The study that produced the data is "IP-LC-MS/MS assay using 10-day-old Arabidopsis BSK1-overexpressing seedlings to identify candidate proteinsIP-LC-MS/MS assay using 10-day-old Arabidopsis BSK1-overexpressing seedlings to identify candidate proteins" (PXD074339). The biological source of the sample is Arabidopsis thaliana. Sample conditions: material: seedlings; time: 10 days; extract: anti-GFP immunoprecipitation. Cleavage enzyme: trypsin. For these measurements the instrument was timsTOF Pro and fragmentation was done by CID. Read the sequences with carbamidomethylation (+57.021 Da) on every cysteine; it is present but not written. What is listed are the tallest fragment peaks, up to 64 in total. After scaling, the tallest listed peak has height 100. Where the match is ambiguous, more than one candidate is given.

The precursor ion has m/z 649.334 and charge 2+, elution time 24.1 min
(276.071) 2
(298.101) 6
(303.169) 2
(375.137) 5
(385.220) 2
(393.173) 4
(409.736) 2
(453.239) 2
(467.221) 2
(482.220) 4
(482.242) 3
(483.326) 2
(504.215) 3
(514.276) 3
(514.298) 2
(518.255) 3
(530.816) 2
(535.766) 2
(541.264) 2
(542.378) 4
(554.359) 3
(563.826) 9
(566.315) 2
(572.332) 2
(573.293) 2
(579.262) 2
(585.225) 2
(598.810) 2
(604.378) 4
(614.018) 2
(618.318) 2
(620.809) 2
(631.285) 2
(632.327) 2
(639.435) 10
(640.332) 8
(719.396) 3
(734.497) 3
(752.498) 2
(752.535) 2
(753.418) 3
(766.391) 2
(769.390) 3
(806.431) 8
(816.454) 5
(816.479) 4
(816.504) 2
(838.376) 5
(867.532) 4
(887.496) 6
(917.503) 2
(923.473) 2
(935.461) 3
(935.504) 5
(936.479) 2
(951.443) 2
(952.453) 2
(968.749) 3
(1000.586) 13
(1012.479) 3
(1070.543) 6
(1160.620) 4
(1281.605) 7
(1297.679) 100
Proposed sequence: HCLAPDGSLVTK (near certain)
Molecular formula: C55H92N16O18S; Calculated mass: 1296.6496 Da; Matched intensity: 53%; Backbone bonds with an ion: 8 of 11; Precursor neutral mass: 1296.653 Da; Order not shown by the fragments: G7-S8, V10-K12
Annotation: 298.10 is b2 | 393.17 is b3-H2O | 467.22 is b9-H2O++ | 482.22 is b4 | 579.26 is b5 | 604.38 is y6 | 640.33 is precursor-H2O++ | 719.40 is y7 | 816.45 is y8 | 838.38 is b8 | 887.50 is y9 | 951.44 is b9 | 952.45 is b9 13C | 1000.59 is y10 | 1160.62 is y11 | 1297.68 is precursor